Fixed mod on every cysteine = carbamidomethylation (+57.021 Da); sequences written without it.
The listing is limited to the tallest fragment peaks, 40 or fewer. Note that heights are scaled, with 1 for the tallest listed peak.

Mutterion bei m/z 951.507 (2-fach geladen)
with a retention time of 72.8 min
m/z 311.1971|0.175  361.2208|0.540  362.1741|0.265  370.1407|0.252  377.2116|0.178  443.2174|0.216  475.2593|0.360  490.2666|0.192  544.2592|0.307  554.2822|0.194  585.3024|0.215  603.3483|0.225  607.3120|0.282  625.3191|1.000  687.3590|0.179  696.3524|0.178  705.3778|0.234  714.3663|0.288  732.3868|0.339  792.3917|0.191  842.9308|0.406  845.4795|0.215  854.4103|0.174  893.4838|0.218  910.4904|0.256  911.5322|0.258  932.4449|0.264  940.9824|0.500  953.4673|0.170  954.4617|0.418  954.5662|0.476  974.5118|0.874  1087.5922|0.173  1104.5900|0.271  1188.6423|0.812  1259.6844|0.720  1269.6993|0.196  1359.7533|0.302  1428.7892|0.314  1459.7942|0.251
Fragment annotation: y3 = 361.2208, y4 = 490.2666, y5 = 603.3483, y6 = 732.3868, y7 = 845.4795, y8 = 974.5118, y9 = 1087.5922, y10 = 1188.6423, y11 = 1259.6844, y13 = 1459.7942, b4 = 443.2174, b5 = 544.2592, b7 = 714.3663, b6-H2O = 625.3191, b7-H2O = 696.3524, b9-H2O = 910.4904
ID: ELEATVATLELELESVR
Match confidence: 0.99
Close rivals: n/a
Modifications: none
Molecular formula: C82H140N20O31
Bonds covered: 11 of 16
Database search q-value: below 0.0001

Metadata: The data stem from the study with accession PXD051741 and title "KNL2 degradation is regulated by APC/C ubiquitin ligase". The sample comes from Arabidopsis thaliana. Recorded for this sample: extract: IgG bead affinity purification, in-gel tryptic digest. The enzyme used for digestion was trypsin. Source instrument: maXis.